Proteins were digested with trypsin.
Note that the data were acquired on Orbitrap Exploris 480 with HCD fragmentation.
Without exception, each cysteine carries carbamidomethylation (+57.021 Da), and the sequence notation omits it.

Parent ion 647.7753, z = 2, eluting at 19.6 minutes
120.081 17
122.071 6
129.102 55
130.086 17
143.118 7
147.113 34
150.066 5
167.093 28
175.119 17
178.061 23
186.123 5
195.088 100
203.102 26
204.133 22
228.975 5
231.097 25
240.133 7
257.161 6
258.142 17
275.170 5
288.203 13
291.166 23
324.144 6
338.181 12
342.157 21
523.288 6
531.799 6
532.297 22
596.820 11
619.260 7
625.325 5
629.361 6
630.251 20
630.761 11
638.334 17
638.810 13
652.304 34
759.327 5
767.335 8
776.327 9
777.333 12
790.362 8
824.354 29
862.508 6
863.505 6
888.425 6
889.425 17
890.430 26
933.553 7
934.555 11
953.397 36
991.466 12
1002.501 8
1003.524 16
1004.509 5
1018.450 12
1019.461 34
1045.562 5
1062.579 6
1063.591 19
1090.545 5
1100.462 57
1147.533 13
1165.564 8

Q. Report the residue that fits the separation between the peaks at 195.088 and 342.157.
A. They sit 147.069 apart, and that matches phenylalanine (F) (residue mass 147.068).

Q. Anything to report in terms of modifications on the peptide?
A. The answer is no.

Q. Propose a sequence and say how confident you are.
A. GHFEGDGQEYR (0.99)

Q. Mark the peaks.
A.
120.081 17 imm(F)
122.071 6 none
129.102 55 none
130.086 17 none
143.118 7 none
147.113 34 none
150.066 5 none
167.093 28 a2
175.119 17 y1
178.061 23 none
186.123 5 none
195.088 100 b2
203.102 26 none
204.133 22 none
228.975 5 none
231.097 25 none
240.133 7 none
257.161 6 none
258.142 17 none
275.170 5 none
288.203 13 none
291.166 23 none
324.144 6 b3-18
338.181 12 y2
342.157 21 b3
523.288 6 none
531.799 6 none
532.297 22 none
596.820 11 none
619.260 7 y10^2
625.325 5 none
629.361 6 none
630.251 20 none
630.761 11 none
638.334 17 none
638.810 13 none
652.304 34 y5
759.327 5 none
767.335 8 y6
776.327 9 none
777.333 12 none
790.362 8 none
824.354 29 y7
862.508 6 none
863.505 6 none
888.425 6 none
889.425 17 none
890.430 26 none
933.553 7 none
934.555 11 none
953.397 36 y8
991.466 12 none
1002.501 8 none
1003.524 16 none
1004.509 5 none
1018.450 12 none
1019.461 34 none
1045.562 5 none
1062.579 6 none
1063.591 19 none
1090.545 5 none
1100.462 57 y9
1147.533 13 none
1165.564 8 none